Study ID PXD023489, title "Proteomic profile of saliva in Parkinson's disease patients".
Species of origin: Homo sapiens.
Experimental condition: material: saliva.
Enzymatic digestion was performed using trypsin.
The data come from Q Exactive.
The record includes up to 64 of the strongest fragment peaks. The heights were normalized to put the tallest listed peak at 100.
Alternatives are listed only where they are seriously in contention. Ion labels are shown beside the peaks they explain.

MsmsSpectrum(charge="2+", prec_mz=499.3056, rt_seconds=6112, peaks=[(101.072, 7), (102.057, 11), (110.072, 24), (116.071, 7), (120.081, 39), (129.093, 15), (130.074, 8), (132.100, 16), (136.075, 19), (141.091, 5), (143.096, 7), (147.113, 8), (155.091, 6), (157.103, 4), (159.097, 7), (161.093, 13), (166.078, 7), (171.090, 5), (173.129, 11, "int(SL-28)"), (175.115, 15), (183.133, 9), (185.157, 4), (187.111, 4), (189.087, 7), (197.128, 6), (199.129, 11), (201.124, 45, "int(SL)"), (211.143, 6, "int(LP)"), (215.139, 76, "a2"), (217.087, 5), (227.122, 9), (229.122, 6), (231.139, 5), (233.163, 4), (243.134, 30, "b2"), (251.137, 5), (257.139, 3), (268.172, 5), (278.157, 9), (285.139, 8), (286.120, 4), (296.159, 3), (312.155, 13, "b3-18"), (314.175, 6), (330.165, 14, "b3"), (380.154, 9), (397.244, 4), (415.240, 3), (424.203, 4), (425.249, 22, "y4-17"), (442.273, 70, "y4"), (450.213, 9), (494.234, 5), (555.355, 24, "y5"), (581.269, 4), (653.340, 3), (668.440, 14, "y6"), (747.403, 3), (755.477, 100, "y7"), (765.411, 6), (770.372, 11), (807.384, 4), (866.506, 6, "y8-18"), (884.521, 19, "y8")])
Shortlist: {"LESLLPGIR": "99%"}
Modified residues: none | Formula: C45H80N12O13 | Bonds covered: 5 of 8 | Protein match: Puromycin-sensitive aminopeptidase (NPEPPS, P55786) | Residues: 598-606 | Taxon: Homo sapiens